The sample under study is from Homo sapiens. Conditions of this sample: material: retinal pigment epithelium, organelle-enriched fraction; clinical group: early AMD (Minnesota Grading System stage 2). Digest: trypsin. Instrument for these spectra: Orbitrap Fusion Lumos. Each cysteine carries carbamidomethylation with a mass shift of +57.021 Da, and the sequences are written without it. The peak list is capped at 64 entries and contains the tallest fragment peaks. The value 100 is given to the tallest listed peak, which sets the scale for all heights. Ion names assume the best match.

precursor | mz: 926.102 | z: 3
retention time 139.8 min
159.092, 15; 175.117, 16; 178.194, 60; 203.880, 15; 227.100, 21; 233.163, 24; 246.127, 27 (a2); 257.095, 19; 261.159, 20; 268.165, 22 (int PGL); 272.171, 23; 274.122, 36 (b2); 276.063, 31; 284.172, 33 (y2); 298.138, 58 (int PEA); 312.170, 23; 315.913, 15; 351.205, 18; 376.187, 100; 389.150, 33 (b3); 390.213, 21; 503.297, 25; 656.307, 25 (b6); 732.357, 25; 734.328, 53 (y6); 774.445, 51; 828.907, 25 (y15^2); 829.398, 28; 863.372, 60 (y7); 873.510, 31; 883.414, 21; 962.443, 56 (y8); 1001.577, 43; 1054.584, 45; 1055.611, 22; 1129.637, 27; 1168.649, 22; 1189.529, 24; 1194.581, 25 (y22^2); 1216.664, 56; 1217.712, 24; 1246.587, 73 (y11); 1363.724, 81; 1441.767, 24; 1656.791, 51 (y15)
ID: ICDPGLTSFEPEALGNLVEGMDFHK (0.90)
Backbone bonds with an ion: 9 of 24
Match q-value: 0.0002
Protein's organism: Homo sapiens
Order not fixed by the main ion series: I1-C2, P4-L6, T7-E10, P11-L14, G15-L17, G20-F23, H24-K25
Probably co-isolated: LFDIFSQQVATVIQSR/2 at m/z 926.50, with y1 175.117, b2 261.159, b3 376.187, y3 390.213, y4 503.297, y7 774.445, y8 873.510, y9 1001.577, y10 1129.637, y11 1216.664, y12 1363.724